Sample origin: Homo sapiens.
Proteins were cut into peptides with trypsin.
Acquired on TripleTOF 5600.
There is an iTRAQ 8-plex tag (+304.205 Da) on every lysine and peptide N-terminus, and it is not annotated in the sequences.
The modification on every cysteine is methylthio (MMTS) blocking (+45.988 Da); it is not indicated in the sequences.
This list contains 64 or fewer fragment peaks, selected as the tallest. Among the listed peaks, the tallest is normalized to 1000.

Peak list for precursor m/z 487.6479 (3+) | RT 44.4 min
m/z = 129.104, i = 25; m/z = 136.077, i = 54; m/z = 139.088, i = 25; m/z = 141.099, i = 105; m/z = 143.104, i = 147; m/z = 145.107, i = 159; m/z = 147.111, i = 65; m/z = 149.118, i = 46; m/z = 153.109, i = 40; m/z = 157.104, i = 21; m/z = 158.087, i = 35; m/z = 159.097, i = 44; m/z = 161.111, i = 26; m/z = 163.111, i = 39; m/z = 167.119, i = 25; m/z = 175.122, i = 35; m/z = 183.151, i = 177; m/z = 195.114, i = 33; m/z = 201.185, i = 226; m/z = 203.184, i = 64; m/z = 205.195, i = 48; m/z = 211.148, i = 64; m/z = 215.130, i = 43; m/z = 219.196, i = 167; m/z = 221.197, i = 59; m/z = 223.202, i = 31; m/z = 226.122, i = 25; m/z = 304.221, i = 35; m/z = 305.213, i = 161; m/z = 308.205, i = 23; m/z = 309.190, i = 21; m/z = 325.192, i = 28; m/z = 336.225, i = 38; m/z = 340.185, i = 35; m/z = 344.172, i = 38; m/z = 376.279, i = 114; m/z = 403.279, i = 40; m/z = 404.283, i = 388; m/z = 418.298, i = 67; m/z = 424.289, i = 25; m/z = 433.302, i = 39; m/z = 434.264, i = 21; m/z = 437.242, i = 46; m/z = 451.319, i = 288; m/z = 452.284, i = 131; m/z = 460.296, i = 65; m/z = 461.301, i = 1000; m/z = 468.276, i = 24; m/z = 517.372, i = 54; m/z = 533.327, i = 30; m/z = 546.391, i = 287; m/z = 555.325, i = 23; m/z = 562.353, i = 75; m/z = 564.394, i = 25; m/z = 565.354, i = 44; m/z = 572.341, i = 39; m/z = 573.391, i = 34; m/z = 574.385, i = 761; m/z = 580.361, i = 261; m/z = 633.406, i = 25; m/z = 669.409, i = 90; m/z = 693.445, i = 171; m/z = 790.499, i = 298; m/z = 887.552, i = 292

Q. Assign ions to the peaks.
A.
451.319: y(1)
580.361: y(2)
693.445: y(3)
790.499: y(4)
887.552: y(5)
404.283: b(1)
461.301: b(2)
574.385: b(3)
562.353: y(2)-H2O
546.391: a(3)
167.119: internal PP-CO
195.114: internal PP
340.185: internal PLE
437.242: internal PPLE
305.213: whole tag

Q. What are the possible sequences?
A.
- VGLPPLEK (99%)

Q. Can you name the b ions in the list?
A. b1, b2 and b3.